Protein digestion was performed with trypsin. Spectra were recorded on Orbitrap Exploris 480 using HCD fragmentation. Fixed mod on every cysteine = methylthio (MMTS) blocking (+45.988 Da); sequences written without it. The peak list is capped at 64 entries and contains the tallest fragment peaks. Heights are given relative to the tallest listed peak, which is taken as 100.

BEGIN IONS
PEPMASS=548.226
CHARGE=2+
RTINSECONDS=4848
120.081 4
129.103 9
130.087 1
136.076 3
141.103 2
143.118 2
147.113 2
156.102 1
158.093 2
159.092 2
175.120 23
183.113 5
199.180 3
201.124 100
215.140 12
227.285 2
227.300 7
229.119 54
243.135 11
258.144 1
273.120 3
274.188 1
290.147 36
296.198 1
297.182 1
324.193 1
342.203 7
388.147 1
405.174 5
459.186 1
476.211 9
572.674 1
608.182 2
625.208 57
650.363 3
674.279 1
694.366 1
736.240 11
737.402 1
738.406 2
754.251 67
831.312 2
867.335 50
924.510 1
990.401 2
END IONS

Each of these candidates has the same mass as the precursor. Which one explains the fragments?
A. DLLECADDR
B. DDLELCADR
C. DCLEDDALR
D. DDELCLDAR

A: DLLECADDR. Totals of matched b and y ions: 9 for A, 2 for B, 1 for C and 1 for D.

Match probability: 0.99
Peak assignments: 158.093 y1-NH3+; 175.120 y1+; 201.124 a2+; 215.140 LE-CO internal; 229.119 b2+; 243.135 LE internal; 273.120 y2-NH3+; 290.147 y2+; 324.193 b3-H2O+; 342.203 b3+; 388.147 y3-NH3+; 405.174 y3+; 459.186 y4-NH3+; 476.211 y4+; 608.182 y5-NH3+; 625.208 y5+; 736.240 y6-H2O+; 754.251 y6+; 867.335 y7+